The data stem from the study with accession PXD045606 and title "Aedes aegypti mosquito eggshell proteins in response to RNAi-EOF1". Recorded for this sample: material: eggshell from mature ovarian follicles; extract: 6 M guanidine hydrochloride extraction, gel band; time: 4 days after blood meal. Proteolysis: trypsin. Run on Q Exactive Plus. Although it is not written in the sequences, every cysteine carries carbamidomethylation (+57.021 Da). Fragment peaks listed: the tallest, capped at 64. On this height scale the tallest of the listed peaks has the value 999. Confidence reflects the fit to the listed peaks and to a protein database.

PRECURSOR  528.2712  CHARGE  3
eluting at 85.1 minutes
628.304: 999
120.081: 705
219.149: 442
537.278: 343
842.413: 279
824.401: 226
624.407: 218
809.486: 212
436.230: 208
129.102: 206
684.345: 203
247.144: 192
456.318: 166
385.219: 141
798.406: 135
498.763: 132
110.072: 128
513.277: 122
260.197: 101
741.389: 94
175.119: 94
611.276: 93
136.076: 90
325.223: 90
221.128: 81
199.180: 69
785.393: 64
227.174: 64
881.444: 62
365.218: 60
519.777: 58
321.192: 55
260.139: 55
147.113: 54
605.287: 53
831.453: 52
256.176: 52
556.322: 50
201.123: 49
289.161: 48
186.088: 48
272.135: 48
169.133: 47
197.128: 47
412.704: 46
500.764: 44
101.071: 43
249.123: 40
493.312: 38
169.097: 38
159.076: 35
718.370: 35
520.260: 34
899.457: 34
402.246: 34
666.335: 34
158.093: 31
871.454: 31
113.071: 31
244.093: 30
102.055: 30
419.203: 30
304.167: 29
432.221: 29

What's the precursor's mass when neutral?
In daltons, 1581.792, from (m/z − 1.00728) × 3.

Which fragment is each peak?
imm. Q = 101.071, imm. E = 102.055, b2-NH3++ = 120.081, y1-NH3 = 158.093, GT internal = 159.076, y1 = 175.119, TF-CO internal = 221.128, QD internal = 244.093, TF internal = 249.123, b2 = 256.176, y4-H2O++ = 260.139, y2-NH3 = 272.135, y2 = 289.161, b3 = 385.219, y7-H2O++ = 412.704, y3-NH3 = 419.203, y3 = 436.230, b4 = 513.277, y4 = 537.278, b5-NH3 = 611.276, b5 = 628.304, y5-H2O = 666.335, y5 = 684.345, b6 = 741.389, y6 = 785.393, b7 = 798.406, y7-H2O = 824.401, y7 = 842.413, b8-H2O = 881.444, b8 = 899.457

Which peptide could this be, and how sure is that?
* RVEQDIGTFTFNR (secure, 99%)

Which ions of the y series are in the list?
y1, y2, y3, y4, y5, y6 and y7.

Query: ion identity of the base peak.
mz=628.304; ion=b5; description=the first 5 residues (RVEQD), charge 1+

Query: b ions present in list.
b2, b3, b4, b5, b6, b7 and b8.